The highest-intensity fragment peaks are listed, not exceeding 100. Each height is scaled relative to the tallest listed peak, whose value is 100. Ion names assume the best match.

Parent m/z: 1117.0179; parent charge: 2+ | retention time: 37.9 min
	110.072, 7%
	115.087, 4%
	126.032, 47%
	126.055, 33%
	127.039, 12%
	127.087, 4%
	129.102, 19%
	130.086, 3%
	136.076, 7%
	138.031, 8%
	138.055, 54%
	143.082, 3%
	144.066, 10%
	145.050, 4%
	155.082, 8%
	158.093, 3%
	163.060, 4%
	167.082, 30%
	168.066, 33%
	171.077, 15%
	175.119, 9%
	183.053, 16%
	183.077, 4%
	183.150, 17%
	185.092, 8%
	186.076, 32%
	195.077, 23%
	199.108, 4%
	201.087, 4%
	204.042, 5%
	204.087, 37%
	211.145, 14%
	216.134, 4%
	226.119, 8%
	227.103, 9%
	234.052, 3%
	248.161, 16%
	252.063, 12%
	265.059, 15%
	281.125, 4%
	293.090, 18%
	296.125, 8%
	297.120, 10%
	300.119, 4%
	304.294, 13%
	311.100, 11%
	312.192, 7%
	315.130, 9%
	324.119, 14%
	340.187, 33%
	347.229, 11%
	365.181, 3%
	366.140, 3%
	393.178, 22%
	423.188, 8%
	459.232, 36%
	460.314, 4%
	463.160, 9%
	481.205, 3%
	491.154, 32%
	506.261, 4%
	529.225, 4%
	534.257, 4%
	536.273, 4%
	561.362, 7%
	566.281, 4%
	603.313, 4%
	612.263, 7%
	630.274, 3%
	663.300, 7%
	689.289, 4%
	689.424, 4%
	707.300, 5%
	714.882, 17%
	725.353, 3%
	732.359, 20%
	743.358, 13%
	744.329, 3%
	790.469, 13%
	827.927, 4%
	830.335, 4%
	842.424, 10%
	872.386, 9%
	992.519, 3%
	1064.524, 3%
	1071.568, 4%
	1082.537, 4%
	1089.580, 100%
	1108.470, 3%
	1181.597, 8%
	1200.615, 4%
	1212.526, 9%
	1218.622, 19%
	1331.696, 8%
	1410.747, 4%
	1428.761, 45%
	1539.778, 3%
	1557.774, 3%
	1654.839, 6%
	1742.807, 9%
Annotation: y2 +TK 248.16, y3 +V 347.23, y4 +L 460.31, y5 +T 561.36, y6 +Q 689.42, y7 +T 790.47, y9 +SD 992.52, y10 +P 1089.58, y11 +E 1218.62, y12 +L 1331.70, y13 +P 1428.76, y13++ 714.88, y15++ +PE 827.93, b2 +EA 201.09, b3 +N 315.13, y1-H2O 129.10, y1-NH3 130.09, y10-H2O 1071.57, y11-H2O 1200.62, y13-H2O 1410.75, y14-H2O 1539.78, b2-H2O 183.08, b3-H2O 297.12, b5-H3PO4 481.21, b7-H3PO4 707.30, internal PSD 300.12, internal EPL 340.19, internal PS[Phospho]PE 491.15, internal PSDTQ 529.23, internal PEPLE 566.28, internal PSDTQT 630.27
Putative peptide: EANPS[Phospho]PEPLEPSDTQTLVTK, probability 0.99
Calculated monoisotopic mass: 2232.0199 Da
Precursor error: +0.6 ppm
Share of listed intensity explained: 34%
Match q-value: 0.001
Protein's organism: Exaiptasia diaphana
Observed mass: 2232.021 Da

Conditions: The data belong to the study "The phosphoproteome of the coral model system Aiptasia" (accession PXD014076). The sample was taken from Exaiptasia diaphana. The sample: material: whole anemones; extract: TiO2 phosphopeptide enrichment after high pH fractionation. Digestion: trypsin. Fragmentation = HCD.